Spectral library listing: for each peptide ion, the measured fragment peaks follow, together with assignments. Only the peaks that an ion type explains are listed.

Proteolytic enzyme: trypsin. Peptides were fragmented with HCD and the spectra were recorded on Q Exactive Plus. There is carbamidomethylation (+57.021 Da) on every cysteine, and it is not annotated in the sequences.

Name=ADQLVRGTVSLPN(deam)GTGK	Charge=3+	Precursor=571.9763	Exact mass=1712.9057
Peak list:
129.102 | 78 <y1-H2O+>; 130.086 | 32 <y1-NH3+>; 147.112 | 46 <y1+>; 159.075 | 12 <a2+>;
173.092 | 11 <y4-NH3++>; 173.128 | 19 <TV-CO internal>; 185.164 | 12 <LV-CO internal>; 186.122 | 7 <y2-H2O+>;
187.071 | 20 <b2+>; 187.107 | 16 <y2-NH3+>; 201.122 | 17 <TV internal>; 204.133 | 16 <y2+>;
213.086 | 8 <PN(deam) internal>; 213.158 | 7 <LV internal>; 216.096 | 7 <GTG internal>; 242.148 | 7 <QL internal>;
244.091 | 21 <DQ internal>; 270.107 | 7 <PN(deam)G internal>; 287.644 | 37 <y6++>; 297.118 | 8 <b3-H2O+>;
305.182 | 9 <y3+>; 315.129 | 12 <b3+>; 344.190 | 7 <y7++>; 362.202 | 38 <y4+>;
477.228 | 34 <y5+>; 556.268 | 24 <y6-H2O+>; 574.280 | 100 <y6+>; 594.316 | 6 <y12++>;
643.854 | 9 <y13++>; 687.364 | 7 <y7+>; 700.398 | 22 <y14++>; 774.395 | 14 <y8+>;
821.945 | 8 <y16++>; 823.447 | 9 <b8-H2O+>; 940.513 | 9 <b9+>; 1009.538 | 16 <b10-H2O+>;
1027.551 | 17 <b10+>
END
Probability: 99%